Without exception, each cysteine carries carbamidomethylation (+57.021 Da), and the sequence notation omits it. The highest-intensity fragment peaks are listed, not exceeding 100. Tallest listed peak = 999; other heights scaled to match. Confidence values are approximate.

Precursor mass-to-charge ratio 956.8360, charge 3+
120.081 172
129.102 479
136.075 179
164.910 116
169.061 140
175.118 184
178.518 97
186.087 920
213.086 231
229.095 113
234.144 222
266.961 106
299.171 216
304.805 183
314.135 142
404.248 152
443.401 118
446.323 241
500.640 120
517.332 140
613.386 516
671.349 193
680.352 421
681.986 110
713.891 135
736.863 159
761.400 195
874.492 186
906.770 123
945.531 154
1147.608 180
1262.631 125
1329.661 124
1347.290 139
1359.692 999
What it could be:
- GQILTMANPIIGNGGAPDTTALDELGLSK via the M+1 peak (confidence 0.85)
- anything else (confidence 0.15)
Molecular formula: C123H207N33O43S; Calculated monoisotopic mass: 2866.4746 Da; Explained intensity: 63%; From protein: Carbamoyl-phosphate synthase [ammonia], mitochondrial (CPS1, P31327); Taxon: Homo sapiens; Precursor neutral mass: 2867.486 Da (M+1 peak); Order not fixed by the main ion series: G1-Q2, L4-A16, D23-E24, G26-L27, S28-K29
Peak annotations: y2 234.144 | y4 404.248 | y5 517.332 | y7 761.400 | y8 874.492 | y9 945.531 | y11 1147.608 | y12 1262.631 | y13 1359.692 | y13^2+ 680.352 | b2 186.087 | b3 299.171 | y1-H2O 129.102 | y13-H2O^2+ 671.349 | b2-NH3 169.061 | internal PD 213.086 | internal PDT 314.135

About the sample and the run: Organism: Homo sapiens. The sample: material: liver tissue; method: LC-MS/MS, Q Exactive HF. Cleaved with trypsin. Dissociation method: HCD.